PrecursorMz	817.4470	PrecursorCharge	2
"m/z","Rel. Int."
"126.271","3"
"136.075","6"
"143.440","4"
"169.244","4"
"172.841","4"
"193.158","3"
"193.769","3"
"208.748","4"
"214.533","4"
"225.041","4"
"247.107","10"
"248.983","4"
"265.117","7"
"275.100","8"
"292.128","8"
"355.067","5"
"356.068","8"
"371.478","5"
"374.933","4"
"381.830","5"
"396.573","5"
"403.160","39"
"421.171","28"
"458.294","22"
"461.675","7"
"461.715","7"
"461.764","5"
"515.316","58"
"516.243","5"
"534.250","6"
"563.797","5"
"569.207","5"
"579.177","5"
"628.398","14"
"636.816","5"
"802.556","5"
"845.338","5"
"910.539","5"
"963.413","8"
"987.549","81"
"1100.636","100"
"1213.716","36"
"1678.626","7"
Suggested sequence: EYQIIDMLIGPTLK 90%
Modified residues: none | Chemical formula: C75H124N16O22S | Monoisotopic mass: 1632.8797 Da | Share of listed intensity explained: 74% | Bond coverage: 6 of 13 | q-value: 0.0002 | Order not fixed by the main ion series: E1-Q3, D6-L8, P11-K14
Interpreted peaks: {"imm Y": 136.075, "a2": 265.117, "b2-H2O": 275.100, "internal YQ": 292.128, "b3-H2O": 403.160, "b3": 421.171, "y4": 458.294, "y5": 515.316, "b4-H2O": 516.243, "b4": 534.250, "y6": 628.398, "y9": 987.549, "y10": 1100.636, "y11": 1213.716}

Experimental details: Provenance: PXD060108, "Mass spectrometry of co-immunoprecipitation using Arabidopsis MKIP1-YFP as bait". organism=Arabidopsis thaliana. Recorded for this sample: strain: Col-0; extract: anti-YFP co-immunoprecipitate. The protease here was trypsin. MS/MS acquired on Q Exactive. Where isotope peaks gave a fragment's charge, it was converted to its singly charged m/z.